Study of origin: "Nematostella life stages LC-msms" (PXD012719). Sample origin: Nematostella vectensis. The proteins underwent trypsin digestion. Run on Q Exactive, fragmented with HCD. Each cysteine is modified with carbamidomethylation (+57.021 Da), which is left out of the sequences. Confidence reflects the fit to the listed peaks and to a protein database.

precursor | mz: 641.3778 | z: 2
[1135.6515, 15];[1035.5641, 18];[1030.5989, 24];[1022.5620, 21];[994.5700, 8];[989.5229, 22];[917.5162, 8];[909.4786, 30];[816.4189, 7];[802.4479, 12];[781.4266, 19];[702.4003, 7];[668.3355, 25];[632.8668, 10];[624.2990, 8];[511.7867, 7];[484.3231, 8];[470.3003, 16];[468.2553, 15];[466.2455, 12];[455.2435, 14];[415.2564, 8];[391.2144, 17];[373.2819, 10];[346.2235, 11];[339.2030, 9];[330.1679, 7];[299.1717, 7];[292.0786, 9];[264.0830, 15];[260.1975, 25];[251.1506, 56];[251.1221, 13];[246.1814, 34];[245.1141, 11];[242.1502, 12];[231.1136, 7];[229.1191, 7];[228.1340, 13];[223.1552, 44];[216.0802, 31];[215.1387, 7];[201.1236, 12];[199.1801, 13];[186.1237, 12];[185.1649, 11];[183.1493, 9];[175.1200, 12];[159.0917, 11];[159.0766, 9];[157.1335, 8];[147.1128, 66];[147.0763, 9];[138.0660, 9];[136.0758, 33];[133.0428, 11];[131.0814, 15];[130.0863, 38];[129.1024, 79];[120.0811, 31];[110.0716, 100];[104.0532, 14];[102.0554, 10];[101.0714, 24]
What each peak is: y1-H2O (129.10), y1 (147.11), y1-NH3 (130.09), b8 (909.48), y2 (260.20), b6 (668.34), immonium Q (101.07), b9 (1022.56), b7 (781.43), b7²⁺ (391.21), b4 (468.26), b10 (1135.65), b8²⁺ (455.24), y3 (373.28), immonium E (102.06), prec-NH3²⁺ (632.87), a9 (994.57), b9²⁺ (511.79)
Best candidate: RVPDEAIQLLK
Estimated confidence: almost certain
Competing matches: n/a
Elemental formula: C57H100N16O17
Mass error: -3.3 ppm
Intensity explained: 36%
Cleavages seen: 6 of 10
Protein match: Glyoxylate reductase/hydroxypyruvate reductase (NEMVEDRAFT_v1g185114, A7S382)
Protein positions: 10-20
Species: Nematostella vectensis
Order not fixed by the main ion series: R1-D4, E5-A6